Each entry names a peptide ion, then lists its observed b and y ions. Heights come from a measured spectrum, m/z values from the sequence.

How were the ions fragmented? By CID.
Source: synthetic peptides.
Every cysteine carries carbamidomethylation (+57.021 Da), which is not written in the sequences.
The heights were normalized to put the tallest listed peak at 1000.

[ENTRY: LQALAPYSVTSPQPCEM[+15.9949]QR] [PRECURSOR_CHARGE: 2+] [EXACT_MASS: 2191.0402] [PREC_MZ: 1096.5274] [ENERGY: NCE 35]
Mass,Relative,Annotation
313.187,10,b3
426.271,20,b4
450.213,20,y3
497.308,90,b5
579.255,20,y4
594.361,20,b6
739.286,20,y5
757.424,40,b7
836.339,590,y6
844.456,30,b8
848.377,340,y14(2+)
883.895,190,y15(2+)
940.438,60,y16(2+)
943.525,140,b9
964.398,30,y7
975.956,110,y17(2+)
1044.572,160,b10
1061.450,990,y8
1131.604,150,b11
1148.482,550,y9
1249.530,550,y10
1348.598,120,y11
1356.716,250,b13
1435.630,190,y12
1598.694,20,y13
1613.799,20,b15
1695.746,1000,y14
1742.842,20,b16
1766.784,120,y15
1879.868,10,y16
1950.905,20,y17

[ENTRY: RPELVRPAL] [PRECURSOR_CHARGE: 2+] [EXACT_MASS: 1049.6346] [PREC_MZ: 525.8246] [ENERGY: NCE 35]
Mass,Relative,Annotation
203.139,21,y2
254.161,426,b2
298.182,32,b5(2+)
300.192,330,y3
376.232,851,b6(2+)
383.204,319,b3
424.759,74,b7(2+)
447.774,372,y8(2+)
456.293,74,y4
460.277,713,b8(2+)
496.288,1000,b4
555.361,160,y5
595.356,372,b5
668.445,724,y6
751.457,138,b6
797.488,479,y7
894.541,979,y8
919.547,11,b8

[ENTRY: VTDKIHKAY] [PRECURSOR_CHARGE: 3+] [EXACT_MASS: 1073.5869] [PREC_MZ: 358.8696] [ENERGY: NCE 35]
Mass,Relative,Annotation
182.081,30,y1
201.123,40,b2
253.118,10,y2
259.640,20,y4(2+)
279.168,20,b5(2+)
316.150,20,b3
347.698,20,b6(2+)
380.229,50,y6(2+)
381.213,30,y3
411.745,20,b7(2+)
437.743,450,y7(2+)
447.264,40,b8(2+)
488.267,1000,y8(2+)
518.272,10,y4

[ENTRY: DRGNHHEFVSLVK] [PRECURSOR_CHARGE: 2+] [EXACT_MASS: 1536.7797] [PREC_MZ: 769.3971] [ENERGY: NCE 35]
Mass,Relative,Annotation
246.181,40,y2
272.135,20,b2
359.265,30,y3
411.242,10,y7(2+)
423.684,110,b7(2+)
443.200,40,b4
446.297,140,y4
479.771,10,y8(2+)
497.218,180,b8(2+)
545.366,70,y5
546.752,420,b9(2+)
548.301,10,y9(2+)
580.259,170,b5
590.268,340,b10(2+)
605.322,50,y10(2+)
633.833,80,y11(2+)
646.810,440,b11(2+)
692.434,150,y6
696.344,790,b12(2+)
711.884,1000,y12(2+)
717.318,190,b6
821.477,70,y7
846.360,170,b7
958.536,90,y8
993.429,80,b8
1092.497,180,b9
1095.595,30,y9
1179.529,20,b10
1266.659,30,y11
1292.613,100,b11
1391.682,50,b12

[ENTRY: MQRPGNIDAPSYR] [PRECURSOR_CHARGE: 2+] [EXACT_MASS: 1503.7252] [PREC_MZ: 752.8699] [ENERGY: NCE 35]
Mass,Relative,Annotation
416.207,60,b3
522.267,50,y4
593.304,940,y5
623.320,30,y11(2+)
684.325,10,b6
708.331,30,y6
797.409,10,b7
821.415,10,y7
912.436,1000,b8
983.473,80,b9
1089.532,200,y10
1167.557,10,b11
1330.621,30,b12